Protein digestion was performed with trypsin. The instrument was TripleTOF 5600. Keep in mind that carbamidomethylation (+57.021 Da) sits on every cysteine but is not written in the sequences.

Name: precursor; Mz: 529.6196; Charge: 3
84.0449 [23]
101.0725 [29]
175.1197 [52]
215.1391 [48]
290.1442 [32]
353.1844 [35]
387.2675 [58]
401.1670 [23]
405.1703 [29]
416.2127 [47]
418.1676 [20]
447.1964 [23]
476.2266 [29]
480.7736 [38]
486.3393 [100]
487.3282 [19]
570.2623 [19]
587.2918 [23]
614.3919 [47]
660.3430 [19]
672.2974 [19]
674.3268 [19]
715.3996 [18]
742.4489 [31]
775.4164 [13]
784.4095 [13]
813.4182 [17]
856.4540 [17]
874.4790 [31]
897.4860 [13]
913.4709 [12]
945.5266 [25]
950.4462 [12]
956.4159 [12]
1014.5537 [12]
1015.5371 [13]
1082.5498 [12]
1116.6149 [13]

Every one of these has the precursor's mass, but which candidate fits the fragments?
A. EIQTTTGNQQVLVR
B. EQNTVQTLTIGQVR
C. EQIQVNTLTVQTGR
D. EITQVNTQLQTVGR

Answer: A
Tally of matched b and y ions: 7 for A, 1 for B, 2 for C and 1 for D.

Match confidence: near certain
Annotated peaks:
| m/z | ion |
|---|---|
| 84.0449 | imm E-H2O |
| 175.1197 | y1 |
| 215.1391 | a2 |
| 353.1844 | b3-H2O |
| 387.2675 | y3 |
| 486.3393 | y4 |
| 614.3919 | y5 |
| 674.3268 | b6 |
| 742.4489 | y6 |
| 956.4159 | b9-NH3 |
| 1014.5537 | y9 |